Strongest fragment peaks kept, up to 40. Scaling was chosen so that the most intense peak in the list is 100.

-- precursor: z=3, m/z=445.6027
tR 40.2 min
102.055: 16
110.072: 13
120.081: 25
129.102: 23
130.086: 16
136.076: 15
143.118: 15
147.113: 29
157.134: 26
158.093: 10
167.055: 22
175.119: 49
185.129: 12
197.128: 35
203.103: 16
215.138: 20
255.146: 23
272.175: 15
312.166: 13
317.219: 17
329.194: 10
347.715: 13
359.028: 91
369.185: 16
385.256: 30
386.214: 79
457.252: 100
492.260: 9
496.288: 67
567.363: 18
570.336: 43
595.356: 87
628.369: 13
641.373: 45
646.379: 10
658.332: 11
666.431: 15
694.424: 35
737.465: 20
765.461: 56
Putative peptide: RIPEVVAIAGGPR (prob. 99%)
PTMs: none | Elemental formula: C59H103N19O16 | Precursor error: +2.4 ppm | Explained intensity: 65% | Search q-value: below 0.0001 | Protein: Sugar-binding domain-containing protein (OGH68_05990, A0ABY6IHC4) | Organism: Streptomyces peucetius
Interpreted peaks: 102.055 -> immonium E, 157.134 -> AI-CO internal, 158.093 -> y1-NH3, 175.119 -> y1, 185.129 -> AI internal, 255.146 -> y2-NH3, 272.175 -> y2, 312.166 -> y3-NH3, 329.194 -> y3, 347.715 -> b6²⁺, 369.185 -> y4-NH3, 386.214 -> y4, 457.252 -> y5, 496.288 -> b4, 567.363 -> a5, 570.336 -> y6, 595.356 -> b5, 641.373 -> y7, 666.431 -> a6, 694.424 -> b6, 737.465 -> a7, 765.461 -> b7

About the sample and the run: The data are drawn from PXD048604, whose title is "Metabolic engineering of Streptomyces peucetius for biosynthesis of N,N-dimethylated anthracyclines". Origin (species): Streptomyces peucetius subsp. caesius. Protease for the digest: trypsin. Instrument: Q Exactive HF (fragmentation by HCD).